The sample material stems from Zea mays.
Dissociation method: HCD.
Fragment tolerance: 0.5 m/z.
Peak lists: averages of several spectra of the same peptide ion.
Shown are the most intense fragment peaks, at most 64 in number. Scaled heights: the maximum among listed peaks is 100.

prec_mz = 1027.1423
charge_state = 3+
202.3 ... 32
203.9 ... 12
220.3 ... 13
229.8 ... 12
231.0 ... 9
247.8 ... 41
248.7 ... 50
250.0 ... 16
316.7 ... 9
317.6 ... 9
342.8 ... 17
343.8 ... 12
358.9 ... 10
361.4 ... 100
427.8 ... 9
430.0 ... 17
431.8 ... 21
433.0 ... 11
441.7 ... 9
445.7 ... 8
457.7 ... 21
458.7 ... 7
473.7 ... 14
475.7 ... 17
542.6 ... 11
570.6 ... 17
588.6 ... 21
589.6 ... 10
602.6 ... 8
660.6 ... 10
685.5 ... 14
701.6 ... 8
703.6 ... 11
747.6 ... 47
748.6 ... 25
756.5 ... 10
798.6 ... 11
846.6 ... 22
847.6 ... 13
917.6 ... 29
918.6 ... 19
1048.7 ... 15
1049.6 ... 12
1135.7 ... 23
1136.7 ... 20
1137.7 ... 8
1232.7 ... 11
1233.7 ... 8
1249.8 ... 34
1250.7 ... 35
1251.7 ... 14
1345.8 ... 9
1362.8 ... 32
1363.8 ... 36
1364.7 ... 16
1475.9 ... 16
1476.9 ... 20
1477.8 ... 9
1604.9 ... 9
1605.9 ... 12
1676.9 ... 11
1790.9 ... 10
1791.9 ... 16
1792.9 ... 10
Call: MDIIDLEDETIDAEILN[Deamidated]SMAVSNDHFK
Estimated confidence: 80%
Competing matches: MDIIDLEDETIDAEILNSMAVSN[Deamidated]DHFK 20%
The site of the modification is ambiguous.
Peak assignments for the first candidate:
- 747.6: y6
- 1363.8: y12
- 1250.7: y11
- 917.6: y8
- 748.6: y6 iso1
- 1135.7: y10
- 846.6: y7
- 588.6: b10²⁺ or b5
- 1476.9: y13
- 1136.7: y10 iso1
- 918.6: y8 iso1
- 1791.9: y16
- 1364.7: y12 iso1
- 1048.7: y9
- 1251.7: y11 iso1
- 847.6: y7 iso1
- 1049.6: y9 iso1
- 1605.9: y14
- 1676.9: y15
- 1232.7: y11-H2O
- 1792.9: y16 iso1
- 660.6: y5
- 1477.8: y13 iso1
- 1345.8: y12-H2O
- 701.6: b6